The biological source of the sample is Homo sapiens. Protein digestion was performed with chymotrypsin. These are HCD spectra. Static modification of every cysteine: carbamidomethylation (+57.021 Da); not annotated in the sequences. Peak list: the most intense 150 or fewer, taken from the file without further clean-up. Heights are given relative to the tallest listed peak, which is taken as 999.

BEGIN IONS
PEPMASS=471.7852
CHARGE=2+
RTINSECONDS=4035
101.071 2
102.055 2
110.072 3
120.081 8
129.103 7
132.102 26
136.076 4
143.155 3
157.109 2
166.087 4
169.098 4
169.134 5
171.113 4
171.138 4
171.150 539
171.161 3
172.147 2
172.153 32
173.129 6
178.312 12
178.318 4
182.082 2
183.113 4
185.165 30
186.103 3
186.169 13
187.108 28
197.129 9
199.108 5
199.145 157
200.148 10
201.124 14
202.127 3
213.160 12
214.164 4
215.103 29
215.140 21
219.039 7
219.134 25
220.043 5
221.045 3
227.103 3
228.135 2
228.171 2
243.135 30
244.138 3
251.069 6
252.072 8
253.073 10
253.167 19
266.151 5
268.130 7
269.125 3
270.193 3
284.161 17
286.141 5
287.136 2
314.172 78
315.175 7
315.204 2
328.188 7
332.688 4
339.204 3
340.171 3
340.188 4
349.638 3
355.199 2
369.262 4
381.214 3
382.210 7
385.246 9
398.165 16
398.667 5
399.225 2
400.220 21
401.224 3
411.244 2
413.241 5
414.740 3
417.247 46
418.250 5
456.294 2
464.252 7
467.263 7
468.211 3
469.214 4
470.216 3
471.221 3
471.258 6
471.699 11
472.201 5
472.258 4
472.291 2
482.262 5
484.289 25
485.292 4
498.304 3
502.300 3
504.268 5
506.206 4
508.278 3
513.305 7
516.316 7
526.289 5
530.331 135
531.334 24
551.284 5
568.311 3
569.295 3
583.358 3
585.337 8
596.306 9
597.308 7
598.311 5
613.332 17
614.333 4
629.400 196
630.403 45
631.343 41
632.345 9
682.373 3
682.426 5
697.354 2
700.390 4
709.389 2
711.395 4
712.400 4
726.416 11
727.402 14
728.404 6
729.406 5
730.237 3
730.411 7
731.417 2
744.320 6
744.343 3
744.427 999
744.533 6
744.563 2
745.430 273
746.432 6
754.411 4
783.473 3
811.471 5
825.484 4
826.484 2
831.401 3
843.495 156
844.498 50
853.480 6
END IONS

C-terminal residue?
Leucine or isoleucine (L/I)

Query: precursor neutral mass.
The expression (m/z − 1.00728) × 2 evaluates to 941.556 Da.

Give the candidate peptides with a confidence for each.
VVDVIREL (prob. 99%)

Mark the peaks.
744.427 y6, 171.150 a2, 745.430 y6 M+1, 629.400 y5, 199.145 b2, 843.495 y7, 530.331 y4, 314.172 b3, 844.498 y7 M+1, 417.247 y3, 630.403 y5 M+1, 172.153 a2 M+1, 185.165 internal VI-CO, 243.135 y2-H2O, 215.103 internal VD, 187.108 internal VD-CO, 132.102 y1, 484.289 internal DVIR, 531.334 y4 M+1, 400.220 y3-NH3, 727.402 y6-NH3, 213.160 internal VI, 726.416 y6-H2O, 200.148 b2 M+1, 385.246 a4, 315.175 b3 M+1, 328.188 internal DVI, 513.305 y4-NH3, 746.432 y6 M+2, 728.404 y6-NH3 M+1, 413.241 b4, 418.250 y3 M+1, 682.426 b6, 811.471 b7, 729.406 y6-NH3 M+2, 825.484 y7-H2O, 369.262 internal VIR, 485.292 internal DVIR M+1, 214.164 internal VI M+1, 270.193 internal IR, 401.224 y3-NH3 M+1, 244.138 y2-H2O M+1, 498.304 internal VIRE, 783.473 a7, 826.484 y7-H2O M+1, 102.055 immonium E, 315.204 y5^2+

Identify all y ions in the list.
y1, y3, y4, y5, y6 and y7.

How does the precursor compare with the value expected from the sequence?
Computed m/z 471.7846, giving +1.3 ppm error.

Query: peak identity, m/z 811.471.
The identity of the m/z 811.471 peak is b7: the first 7 residues (VVDVIRE), charge 1+.